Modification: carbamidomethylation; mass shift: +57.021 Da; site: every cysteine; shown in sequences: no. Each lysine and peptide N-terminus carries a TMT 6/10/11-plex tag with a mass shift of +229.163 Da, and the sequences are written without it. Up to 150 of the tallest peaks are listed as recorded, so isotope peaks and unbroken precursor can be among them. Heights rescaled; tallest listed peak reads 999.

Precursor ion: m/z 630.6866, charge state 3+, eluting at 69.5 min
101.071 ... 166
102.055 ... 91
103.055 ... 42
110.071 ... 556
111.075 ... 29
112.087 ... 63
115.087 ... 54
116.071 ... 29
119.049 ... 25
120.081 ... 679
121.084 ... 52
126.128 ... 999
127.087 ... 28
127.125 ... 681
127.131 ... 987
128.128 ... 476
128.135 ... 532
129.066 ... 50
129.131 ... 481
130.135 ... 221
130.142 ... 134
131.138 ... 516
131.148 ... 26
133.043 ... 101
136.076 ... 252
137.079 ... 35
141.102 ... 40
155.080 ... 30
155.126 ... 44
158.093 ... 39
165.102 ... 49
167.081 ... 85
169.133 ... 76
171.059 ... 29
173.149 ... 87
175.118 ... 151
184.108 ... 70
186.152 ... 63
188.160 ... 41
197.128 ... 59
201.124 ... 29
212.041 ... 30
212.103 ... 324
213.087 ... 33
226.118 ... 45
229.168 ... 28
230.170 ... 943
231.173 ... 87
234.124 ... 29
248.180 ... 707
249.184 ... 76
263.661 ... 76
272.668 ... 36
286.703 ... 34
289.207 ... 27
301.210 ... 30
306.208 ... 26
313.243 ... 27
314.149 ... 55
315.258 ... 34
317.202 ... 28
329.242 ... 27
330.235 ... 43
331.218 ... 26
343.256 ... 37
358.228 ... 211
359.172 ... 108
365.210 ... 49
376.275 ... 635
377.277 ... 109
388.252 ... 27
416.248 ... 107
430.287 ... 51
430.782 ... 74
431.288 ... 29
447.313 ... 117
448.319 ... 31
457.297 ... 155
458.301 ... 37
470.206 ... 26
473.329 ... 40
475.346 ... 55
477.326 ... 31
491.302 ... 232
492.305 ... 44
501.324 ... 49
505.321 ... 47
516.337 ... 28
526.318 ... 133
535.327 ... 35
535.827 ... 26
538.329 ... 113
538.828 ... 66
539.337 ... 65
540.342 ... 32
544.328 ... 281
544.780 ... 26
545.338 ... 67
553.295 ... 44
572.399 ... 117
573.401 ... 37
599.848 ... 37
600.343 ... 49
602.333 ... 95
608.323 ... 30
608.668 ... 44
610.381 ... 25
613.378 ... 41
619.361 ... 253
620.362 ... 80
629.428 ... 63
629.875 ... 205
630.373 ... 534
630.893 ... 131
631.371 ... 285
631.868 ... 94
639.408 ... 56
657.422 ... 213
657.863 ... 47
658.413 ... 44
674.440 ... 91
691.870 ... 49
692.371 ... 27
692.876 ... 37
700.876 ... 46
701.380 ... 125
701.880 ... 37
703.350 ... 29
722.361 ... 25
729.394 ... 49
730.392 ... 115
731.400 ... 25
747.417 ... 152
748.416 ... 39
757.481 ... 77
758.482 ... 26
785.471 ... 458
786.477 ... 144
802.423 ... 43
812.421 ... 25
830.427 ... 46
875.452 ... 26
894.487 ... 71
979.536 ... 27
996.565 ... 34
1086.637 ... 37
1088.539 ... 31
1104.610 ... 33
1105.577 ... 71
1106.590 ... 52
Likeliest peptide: QVSLQPNFQQDK [99%]
Chemical formula: C78[13C]8H138N20[15N]2O25; Calculated mass: 1889.0413 Da; Explained intensity: 58%; Cleavages seen: 9 of 11; Neutral mass: 1889.038 Da
Identified fragments: 101.071: Imm-Q, 120.081: Imm-F, 121.084: Imm-F isotope, 126.128: tag reporter, 127.125: tag reporter, 127.131: tag reporter, 128.128: tag reporter, 128.135: tag reporter, 129.131: tag reporter, 130.135: tag reporter, 130.142: tag reporter, 131.138: tag reporter, 131.148: tag reporter, 230.170: tag ion, 231.173: tag ion isotope, 330.235: a_1, 358.228: b_1, 359.172: int(PNF), 365.210: y_4-H2O++, 376.275: y_1, 377.277: y_1 isotope, 457.297: b_2, 458.301: b_2 isotope, 491.302: y_2, 492.305: y_2 isotope, 516.337: a_3, 526.318: b_3-H2O, 544.328: b_3, 544.780: y_7-NH3++, 553.295: y_7++, 602.333: y_3-NH3, 608.323: y_8-H2O++, 619.361: y_3, 620.362: y_3 isotope, 639.408: b_4-H2O, 730.392: y_4-NH3, 731.400: y_4-NH3 isotope, 747.417: y_4, 748.416: y_4 isotope, 757.481: a_5, 758.482: a_5 isotope, 785.471: b_5, 786.477: b_5 isotope, 894.487: y_5, 979.536: b_7-NH3, 996.565: b_7, 1105.577: y_7

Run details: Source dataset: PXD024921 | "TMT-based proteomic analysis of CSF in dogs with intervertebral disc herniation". Sample source (organism): Canis lupus familiaris. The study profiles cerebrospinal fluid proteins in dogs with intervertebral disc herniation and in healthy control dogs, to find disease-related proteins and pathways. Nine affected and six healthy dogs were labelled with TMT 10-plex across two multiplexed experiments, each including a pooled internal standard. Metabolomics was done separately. Experimental condition: material: cerebrospinal fluid; multiplexed groups: intervertebral disc herniation and healthy control, with pooled internal standard. The proteins had been digested by trypsin. MS/MS acquired on Q Exactive Plus.